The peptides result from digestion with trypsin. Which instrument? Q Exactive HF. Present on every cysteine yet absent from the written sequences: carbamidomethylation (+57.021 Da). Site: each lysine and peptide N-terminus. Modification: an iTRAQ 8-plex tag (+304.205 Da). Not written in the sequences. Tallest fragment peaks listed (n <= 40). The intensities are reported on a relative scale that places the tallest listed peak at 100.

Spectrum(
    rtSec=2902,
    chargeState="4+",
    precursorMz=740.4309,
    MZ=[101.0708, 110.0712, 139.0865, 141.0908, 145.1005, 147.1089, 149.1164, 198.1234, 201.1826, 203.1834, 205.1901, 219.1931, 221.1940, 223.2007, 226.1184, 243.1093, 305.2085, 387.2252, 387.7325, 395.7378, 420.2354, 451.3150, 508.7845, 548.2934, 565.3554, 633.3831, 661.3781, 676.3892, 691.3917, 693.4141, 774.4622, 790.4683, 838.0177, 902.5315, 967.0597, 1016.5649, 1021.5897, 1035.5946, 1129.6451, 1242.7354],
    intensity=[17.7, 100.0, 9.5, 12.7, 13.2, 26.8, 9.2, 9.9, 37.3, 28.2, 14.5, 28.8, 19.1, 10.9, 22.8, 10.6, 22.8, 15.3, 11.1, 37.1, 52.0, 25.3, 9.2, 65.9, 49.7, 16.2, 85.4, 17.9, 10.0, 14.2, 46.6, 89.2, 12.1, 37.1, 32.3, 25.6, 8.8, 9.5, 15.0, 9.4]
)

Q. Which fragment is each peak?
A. immonium H = 110.0712 | y4 = 790.4683 | b3 = 661.3781 | b2 = 548.2934 | b1 = 420.2354 | y2 = 565.3554 | b4 = 774.4622 | b5 = 902.5315 | y4²⁺ = 395.7378 | b11²⁺ = 967.0597 | b6 = 1016.5649 | y1 = 451.3150 | internal-PQ = 226.1184 | tag ion = 305.2085 | y3-NH3 = 676.3892 | immonium Q = 101.0708 | a3 = 633.3831 | y4-NH3²⁺ = 387.2252 | b7 = 1129.6451 | y3 = 693.4141 | b9²⁺ = 838.0177 | internal-QN = 243.1093 | internal-KEE = 691.3917 | internal-PQ-CO = 198.1234 | b12²⁺ = 1035.5946 | b8 = 1242.7354

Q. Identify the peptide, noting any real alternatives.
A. DQLIQNLLKEEHVPQNK (secure, 99%)

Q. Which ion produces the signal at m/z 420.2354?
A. The annotation at m/z 420.2354 is b1, which stands for the first residue (D), charge 1+.

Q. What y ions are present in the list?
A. y1, y2, y3 and y4.

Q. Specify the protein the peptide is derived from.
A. L-lactate dehydrogenase (LDH-A, A0A452F4M2), residues 35 to 51; the same sequence is also encoded elsewhere (other genes: 2).

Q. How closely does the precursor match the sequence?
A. From the calculated m/z, 740.4339, an error of -4.1 ppm follows.